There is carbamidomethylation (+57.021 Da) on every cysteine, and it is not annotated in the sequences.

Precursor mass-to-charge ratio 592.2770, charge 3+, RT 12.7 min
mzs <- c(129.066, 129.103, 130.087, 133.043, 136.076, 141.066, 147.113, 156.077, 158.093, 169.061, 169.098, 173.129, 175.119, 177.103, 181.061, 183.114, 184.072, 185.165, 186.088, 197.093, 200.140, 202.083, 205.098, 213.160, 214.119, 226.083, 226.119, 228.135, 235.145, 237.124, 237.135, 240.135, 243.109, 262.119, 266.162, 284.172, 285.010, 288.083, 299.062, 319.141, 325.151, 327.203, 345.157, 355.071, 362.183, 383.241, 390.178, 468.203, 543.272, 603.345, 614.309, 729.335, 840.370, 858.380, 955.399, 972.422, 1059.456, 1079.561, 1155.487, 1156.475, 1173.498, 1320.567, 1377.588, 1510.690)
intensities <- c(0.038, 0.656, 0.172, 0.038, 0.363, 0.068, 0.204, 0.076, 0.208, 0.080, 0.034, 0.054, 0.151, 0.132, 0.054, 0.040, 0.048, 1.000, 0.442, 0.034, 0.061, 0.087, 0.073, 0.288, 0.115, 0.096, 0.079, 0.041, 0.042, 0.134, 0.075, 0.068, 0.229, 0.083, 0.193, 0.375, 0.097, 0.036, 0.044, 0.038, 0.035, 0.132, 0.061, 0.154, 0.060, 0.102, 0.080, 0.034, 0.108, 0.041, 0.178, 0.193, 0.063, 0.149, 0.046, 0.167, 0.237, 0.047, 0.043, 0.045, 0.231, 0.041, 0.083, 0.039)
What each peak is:
mz,ion
147.113,y1
284.172,y2
383.241,y3
543.272,y4
614.309,y5
729.335,y6
858.380,y7
972.422,y8
1059.456,y9
1173.498,y10
1320.567,y11
1377.588,y12
213.160,b2
327.203,b3
129.103,y1-18
130.087,y1-17
266.162,y2-18
840.370,y7-18
955.399,y8-17
1155.487,y10-18
1156.475,y10-17
185.165,a2
129.066,internal AG
158.093,internal NA-28
177.103,internal GF-28
184.072,internal NS-18
186.088,internal NA
202.083,internal NS
205.098,internal GF
214.119,internal VN
237.135,internal VH
243.109,internal NAG
262.119,internal FN
319.141,internal GFN
390.178,internal NAGF
468.203,internal ACVH
133.043,immonium C(cam)
Peptide call: IVNAGFNSNEDACVHK
Est. probability: 0.99
Precursor mass error: -0.7 ppm | Share of listed intensity explained: 75% | Backbone bonds with an ion: 14 of 15 | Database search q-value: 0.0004 | Organism: Plasmodium falciparum | Measured neutral mass: 1773.809 Da | Order not shown by the fragments: I1-V2

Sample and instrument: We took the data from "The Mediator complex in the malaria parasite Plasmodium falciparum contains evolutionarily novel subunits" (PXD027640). Sampled organism(s): Plasmodium falciparum 3D7. The study asks whether Plasmodium falciparum has a Mediator complex. It identifies interaction partners of the conserved Mediator subunit PfMed31 by co-immunoprecipitation of HA-tagged PfMed31 from parasites, followed by mass spectrometry. Only one pull-down run is deposited. The sample: strain: 3D7; genotype: PfMed31 HA-tagged; treatment: bait: PfMed31-HA. Protease used: trypsin. Mass spectrometer: Q Exactive.